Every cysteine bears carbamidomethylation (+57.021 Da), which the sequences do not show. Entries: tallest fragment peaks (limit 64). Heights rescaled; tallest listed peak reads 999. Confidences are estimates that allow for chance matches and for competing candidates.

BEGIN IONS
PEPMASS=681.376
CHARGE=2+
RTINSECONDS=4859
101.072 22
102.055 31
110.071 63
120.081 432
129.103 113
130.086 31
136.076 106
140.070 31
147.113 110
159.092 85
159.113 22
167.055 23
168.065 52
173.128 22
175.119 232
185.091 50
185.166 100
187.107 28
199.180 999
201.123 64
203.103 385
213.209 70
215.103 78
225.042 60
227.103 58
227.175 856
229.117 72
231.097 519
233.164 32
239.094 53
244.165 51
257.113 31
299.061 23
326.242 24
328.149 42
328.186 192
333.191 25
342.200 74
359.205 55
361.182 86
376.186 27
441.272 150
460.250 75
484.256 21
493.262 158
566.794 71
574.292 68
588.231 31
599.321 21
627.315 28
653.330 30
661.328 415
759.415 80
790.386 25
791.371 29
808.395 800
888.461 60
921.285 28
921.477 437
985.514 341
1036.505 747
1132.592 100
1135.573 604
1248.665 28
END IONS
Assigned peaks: 175.119: y1 +R, 361.182: y3 +GE, 460.250: y4 +V, 574.292: y5 +N, 661.328: y6 +S, 808.395: y7 +F, 921.477: y8 +I, 1036.505: y9 +D, 1135.573: y10 +V, 1248.665: y11 +L, 227.175: b2 +LL, 326.242: b3 +V, 441.272: b4 +D, 790.386: y7-18, 791.371: y7-17, 199.180: a2, 187.107: int(VD-28), 201.123: int(DI-28), 215.103: int(VD), 229.117: int(DI), 328.186: int(LVD), 376.186: int(DIF), 102.055: imm E, 120.081: imm F
Possible sequences:
1) LLVDIFSNVGER - 99%
Modifications: none
Theoretical neutral mass: 1360.7351 Da
Share of listed intensity explained: 66%
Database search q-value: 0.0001
From protein: Uncharacterized protein (DPMN_149689, A0A9D4FD58)
Organism: Dreissena polymorpha
Precursor neutral mass: 1360.737 Da

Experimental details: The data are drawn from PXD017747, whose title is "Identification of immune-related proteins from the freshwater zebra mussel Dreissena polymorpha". Organism of origin: Dreissena polymorpha. Proteins were digested with trypsin. Instrument = Q Exactive HF.